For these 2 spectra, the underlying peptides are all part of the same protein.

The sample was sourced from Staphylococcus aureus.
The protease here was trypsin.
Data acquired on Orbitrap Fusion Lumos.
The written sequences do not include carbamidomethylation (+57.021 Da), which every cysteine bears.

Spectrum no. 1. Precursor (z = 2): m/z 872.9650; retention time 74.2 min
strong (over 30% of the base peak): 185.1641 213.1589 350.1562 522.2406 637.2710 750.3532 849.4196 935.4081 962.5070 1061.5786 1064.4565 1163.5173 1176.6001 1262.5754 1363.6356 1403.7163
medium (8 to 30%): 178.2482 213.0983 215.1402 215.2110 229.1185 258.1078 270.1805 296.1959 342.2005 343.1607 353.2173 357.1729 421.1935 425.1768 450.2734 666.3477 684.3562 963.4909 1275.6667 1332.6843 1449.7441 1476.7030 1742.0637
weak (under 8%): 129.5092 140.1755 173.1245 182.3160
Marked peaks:
| m/z | ion |
|---|---|
| 185.1641 | a2 |
| 213.0983 | y2 |
| 213.1589 | b2 |
| 229.1185 | internal VE |
| 258.1078 | internal EAG |
| 342.2005 | b3 |
| 343.1607 | internal AGVD |
| 350.1562 | y3 |
| 421.1935 | y4 |
| 425.1768 | internal DTAH |
| 522.2406 | y5 |
| 637.2710 | y6 |
| 666.3477 | b7-H2O |
| 684.3562 | b7 |
| 750.3532 | y7 |
| 849.4196 | y8 |
| 962.5070 | y9 |
| 1061.5786 | y10 |
| 1176.6001 | y11 |
| 1275.6667 | y12 |
| 1332.6843 | y13 |
| 1403.7163 | y14 |
Top hit: LVEAGVDVLVIDTAHGH
Estimated confidence: 0.99

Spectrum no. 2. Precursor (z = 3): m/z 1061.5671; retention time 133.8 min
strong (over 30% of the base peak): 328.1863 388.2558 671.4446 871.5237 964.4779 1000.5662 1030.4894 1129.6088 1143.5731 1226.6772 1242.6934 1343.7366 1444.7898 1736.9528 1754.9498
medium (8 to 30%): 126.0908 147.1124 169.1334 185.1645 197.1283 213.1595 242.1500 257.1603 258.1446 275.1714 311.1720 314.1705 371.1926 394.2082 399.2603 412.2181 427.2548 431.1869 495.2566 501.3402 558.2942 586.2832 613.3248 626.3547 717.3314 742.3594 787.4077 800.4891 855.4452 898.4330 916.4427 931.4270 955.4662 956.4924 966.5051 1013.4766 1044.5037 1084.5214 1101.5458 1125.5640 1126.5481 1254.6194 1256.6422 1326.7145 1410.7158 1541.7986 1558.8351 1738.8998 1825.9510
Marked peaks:
| m/z | ion |
|---|---|
| 126.0908 | immonium K(ac)-NH3 |
| 147.1124 | y1 |
| 169.1334 | internal PV-CO |
| 185.1645 | a2 |
| 197.1283 | internal PV |
| 213.1595 | b2 |
| 242.1500 | internal LQ |
| 257.1603 | y2-H2O |
| 258.1446 | y2-NH3 |
| 275.1714 | y2 |
| 311.1720 | internal PVN |
| 314.1705 | internal VDV |
| 328.1863 | b3 |
| 371.1926 | internal AEK[Acetyl] |
| 388.2558 | y3 |
| 399.2603 | a4 |
| 412.2181 | internal PVNT |
| 427.2548 | b4 |
| 501.3402 | y4 |
| 558.2942 | b5 |
| 626.3547 | internal PVNTTL |
| 671.4446 | y5 |
| 787.4077 | b7 |
| 800.4891 | y6 |
| 871.5237 | y7 |
| 898.4330 | b8-H2O |
| 916.4427 | b8 |
| 1000.5662 | y8 |
| 1030.4894 | b9 |
| 1125.5640 | b10-H2O |
| 1126.5481 | b10-NH3 |
| 1129.6088 | y9 |
| 1143.5731 | b10 |
| 1242.6934 | y10 |
| 1326.7145 | y11-NH3 |
| 1343.7366 | y11 |
| 1410.7158 | b13-H2O |
| 1444.7898 | y12 |
| 1541.7986 | y13-NH3 |
| 1558.8351 | y13 |
| 1736.9528 | y15-H2O |
| 1738.8998 | b16 |
| 1754.9498 | y15 |
Top hit: IVDVMTQENLITAPVNTTLEEAEK[Acetyl]ILQK
Estimated confidence: 0.90

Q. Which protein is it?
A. Inosine-5'-monophosphate dehydrogenase (guaB, P65169).

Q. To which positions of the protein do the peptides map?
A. IVDVMTQENLITAPVNTTLEEAEKILQK (153-180), LVEAGVDVLVIDTAHGH (239-255).

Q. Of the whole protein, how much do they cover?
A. 9% (45 of 488 residues).